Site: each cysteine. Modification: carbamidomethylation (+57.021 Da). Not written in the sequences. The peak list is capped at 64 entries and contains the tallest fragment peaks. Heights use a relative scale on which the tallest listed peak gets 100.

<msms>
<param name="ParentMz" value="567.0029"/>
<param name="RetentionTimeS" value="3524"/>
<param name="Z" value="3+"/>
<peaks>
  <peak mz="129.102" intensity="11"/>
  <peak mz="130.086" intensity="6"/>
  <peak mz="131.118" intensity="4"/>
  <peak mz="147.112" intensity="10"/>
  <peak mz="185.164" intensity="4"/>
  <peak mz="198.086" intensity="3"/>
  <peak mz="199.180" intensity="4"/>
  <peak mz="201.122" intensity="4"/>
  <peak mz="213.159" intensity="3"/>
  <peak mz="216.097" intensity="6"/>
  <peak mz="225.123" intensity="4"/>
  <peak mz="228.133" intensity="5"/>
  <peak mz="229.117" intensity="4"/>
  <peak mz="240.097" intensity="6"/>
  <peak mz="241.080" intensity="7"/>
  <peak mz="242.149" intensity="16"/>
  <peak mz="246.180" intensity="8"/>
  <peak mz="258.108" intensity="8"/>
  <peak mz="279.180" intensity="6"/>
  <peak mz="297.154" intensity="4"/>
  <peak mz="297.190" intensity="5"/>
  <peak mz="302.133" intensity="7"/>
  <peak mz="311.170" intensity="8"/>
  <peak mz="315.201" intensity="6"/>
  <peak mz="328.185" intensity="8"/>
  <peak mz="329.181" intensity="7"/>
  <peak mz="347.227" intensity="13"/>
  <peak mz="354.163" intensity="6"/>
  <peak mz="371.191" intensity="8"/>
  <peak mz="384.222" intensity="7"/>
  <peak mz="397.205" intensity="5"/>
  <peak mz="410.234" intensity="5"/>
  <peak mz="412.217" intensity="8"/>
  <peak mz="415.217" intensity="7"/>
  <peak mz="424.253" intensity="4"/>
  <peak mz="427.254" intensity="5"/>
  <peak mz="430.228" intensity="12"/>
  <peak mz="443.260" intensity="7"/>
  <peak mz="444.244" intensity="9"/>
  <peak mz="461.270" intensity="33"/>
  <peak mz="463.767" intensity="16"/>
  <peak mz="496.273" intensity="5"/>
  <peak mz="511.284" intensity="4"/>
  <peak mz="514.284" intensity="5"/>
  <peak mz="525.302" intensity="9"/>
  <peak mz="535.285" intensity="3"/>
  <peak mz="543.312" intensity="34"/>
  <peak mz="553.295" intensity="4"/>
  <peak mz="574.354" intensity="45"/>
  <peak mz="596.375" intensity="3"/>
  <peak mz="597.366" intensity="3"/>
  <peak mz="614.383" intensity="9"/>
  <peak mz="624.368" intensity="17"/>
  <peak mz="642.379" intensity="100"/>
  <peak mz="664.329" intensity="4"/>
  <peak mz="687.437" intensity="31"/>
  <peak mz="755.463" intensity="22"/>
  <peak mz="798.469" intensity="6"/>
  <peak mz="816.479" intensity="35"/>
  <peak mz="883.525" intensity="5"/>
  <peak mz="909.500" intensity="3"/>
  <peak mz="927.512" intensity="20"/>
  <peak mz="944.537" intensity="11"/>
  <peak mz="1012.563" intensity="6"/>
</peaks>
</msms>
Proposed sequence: KSVDLVIQELINTVK
ID confidence: 0.99
PTMs: none
Error: -3.4 ppm
Bonds covered: 12 of 14
From protein: Dynamin-3 (DNM3, Q9UQ16)
Position in protein: 426-440
Neutral mass: 1697.987 Da
Order not fixed by the main ion series: K1-V3
What each peak is: 642.379 is b6; 574.354 is y5; 816.479 is y7; 543.312 is b5; 461.270 is y4; 687.437 is y6; 755.463 is b7; 927.512 is y8-NH3; 624.368 is b6-H2O; 242.149 is internal-IQ; 463.767 is y8-H2O^2; 347.227 is y3; 430.228 is b4; 944.537 is y8; 129.102 is y1-H2O; 147.112 is y1; 444.244 is y4-NH3; 525.302 is b5-H2O; 614.383 is a6; 412.217 is b4-H2O; 258.108 is internal-QE; 246.180 is y2; 328.185 is internal-VDL; 371.191 is internal-IQE; 311.170 is internal-INT-H2O; 329.181 is internal-INT; 443.260 is y4-H2O; 415.217 is internal-SVDL; 302.133 is internal-SVD; 798.469 is y7-H2O; 216.097 is internal-NT; 130.086 is y1-NH3; 315.201 is b3; 1012.563 is b9; 240.097 is internal-QE-H2O; 297.190 is b3-H2O; 883.525 is b8; 228.133 is internal-IN; 427.254 is internal-VDLV; 185.164 is internal-LV-CO; 229.117 is internal-DL; 201.122 is internal-TV; 198.086 is internal-NT-H2O; 213.159 is internal-LV

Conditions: Sample: Homo sapiens. Fragmentation was done with HCD.